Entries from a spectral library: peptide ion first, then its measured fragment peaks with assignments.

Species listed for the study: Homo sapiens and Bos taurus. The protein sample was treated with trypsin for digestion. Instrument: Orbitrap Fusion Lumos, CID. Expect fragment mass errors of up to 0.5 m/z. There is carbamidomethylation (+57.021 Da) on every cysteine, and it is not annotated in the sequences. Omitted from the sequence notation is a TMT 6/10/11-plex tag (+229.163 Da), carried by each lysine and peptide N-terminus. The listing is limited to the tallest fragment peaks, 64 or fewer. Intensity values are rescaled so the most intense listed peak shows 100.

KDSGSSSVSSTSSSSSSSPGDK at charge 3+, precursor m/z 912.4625
351.70 : 12 [b2++]
376.27 : 39 [y1+]
458.29 : 10
554.25 : 12 [b7++]
579.81 : 10
603.83 : 11 [b8++]
645.35 : 100 [y4+]
646.34 : 27 [y4+ isotope]
647.37 : 19
647.76 : 11
683.33 : 12
691.32 : 11
702.36 : 12 [b2+]
723.37 : 11
732.33 : 49 [y5+]
733.35 : 13 [y5+ isotope]
738.36 : 11
739.28 : 12
741.30 : 15 [b11++]
755.33 : 23
756.32 : 33 [y14-H2O++]
757.33 : 34
758.35 : 15
775.84 : 11 [b12-H2O++]
819.39 : 41 [y6+]
820.39 : 15 [y6+ isotope]
848.46 : 29
849.31 : 14
852.36 : 15
853.43 : 18
862.84 : 23
863.42 : 24
869.40 : 21
871.81 : 12 [b14++]
872.33 : 12
884.42 : 10
894.43 : 58
895.41 : 62
896.44 : 24
900.54 : 10
949.91 : 11 [b16-H2O++]
950.45 : 20
958.84 : 19 [b16++]
959.33 : 12
993.40 : 46 [y8+]
993.92 : 13
994.43 : 14
1002.44 : 18 [b17++ or b6-H2O+]
1002.84 : 19
1027.89 : 11
1028.51 : 11
1036.95 : 31 [b18-H2O++]
1037.41 : 28
1037.91 : 16
1045.93 : 51 [b18++]
1046.42 : 24
1046.89 : 21
1080.42 : 17 [y9+]
1081.46 : 12 [y9+ isotope]
1167.44 : 17 [y10+]
1168.43 : 10 [y10+ isotope]
1180.43 : 18 [b21++]
1180.94 : 23
1254.48 : 17 [y11+]
Reliability: 99%

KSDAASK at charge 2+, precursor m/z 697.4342
230.15 : 29
376.29 : 15 [y1+]
463.33 : 16 [y2+]
523.28 : 13
540.07 : 31
541.25 : 13
544.80 : 86
545.27 : 71
587.36 : 30 [b1+]
602.33 : 24
602.82 : 19
605.35 : 99 [y4+]
606.34 : 30 [y4+ isotope]
618.34 : 14
618.83 : 23
619.27 : 27
619.78 : 25
620.33 : 34
634.36 : 45
637.30 : 25
644.27 : 32
645.28 : 20
646.39 : 13
647.89 : 34
648.43 : 28
674.33 : 80 [b2+]
675.37 : 33 [b2+ isotope]
679.35 : 30
680.33 : 51
681.32 : 29
682.27 : 21
682.66 : 24
683.01 : 25
683.46 : 13
687.86 : 16
688.47 : 20 [precursor-H2O++]
708.84 : 38
709.31 : 45
709.79 : 15
723.79 : 20
724.32 : 24
789.44 : 100 [b3+]
790.43 : 40 [b3+ isotope]
807.37 : 38 [y6+]
808.39 : 16 [y6+ isotope]
887.39 : 27
888.38 : 15
931.44 : 18 [b5+]
958.90 : 18
966.43 : 21
966.92 : 16
967.44 : 47
967.90 : 32
968.38 : 50
968.93 : 19
1001.38 : 33
1002.36 : 46
1003.42 : 19
1235.65 : 25
1236.65 : 60
1237.64 : 53
1238.63 : 69
1239.57 : 64
1240.61 : 25
Reliability: 95%

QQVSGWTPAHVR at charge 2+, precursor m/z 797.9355
358.19 : 23 [b1+]
386.28 : 50
486.29 : 27 [b2+]
579.33 : 24 [y5+]
585.39 : 22 [b3+]
644.41 : 15 [a4+]
661.29 : 15 [b10++]
672.36 : 14 [b4+]
680.37 : 17 [y6+]
696.43 : 85
697.43 : 32
701.37 : 14 [a5+]
715.86 : 18
716.37 : 16
719.35 : 34
719.84 : 15
720.34 : 14
749.43 : 20
749.91 : 21
753.44 : 100
754.41 : 40
763.29 : 18
764.31 : 15
765.41 : 15
765.87 : 28
766.37 : 21
766.88 : 16
767.35 : 35
767.86 : 39
768.36 : 20
769.42 : 50
770.40 : 22
775.36 : 23
775.86 : 40
776.35 : 31
776.86 : 16
779.41 : 99
779.89 : 20
780.42 : 92
780.94 : 15
781.40 : 18
788.85 : 30
789.36 : 32 [precursor-H2O++]
789.87 : 17
831.36 : 14
887.40 : 17 [a6+]
923.42 : 20 [y8+]
1010.44 : 43 [y9+]
1011.48 : 19 [y9+ isotope]
1016.48 : 32 [b7+]
1109.49 : 19 [y10+]
1110.48 : 14 [y10+ isotope]
1118.53 : 20
1119.00 : 18
1119.52 : 16
1237.54 : 24 [y11+]
1293.47 : 14
1420.60 : 20 [b11+]
1436.58 : 18
1437.58 : 34
1438.62 : 36
1439.60 : 41
1440.65 : 28
1441.64 : 14
Reliability: 99%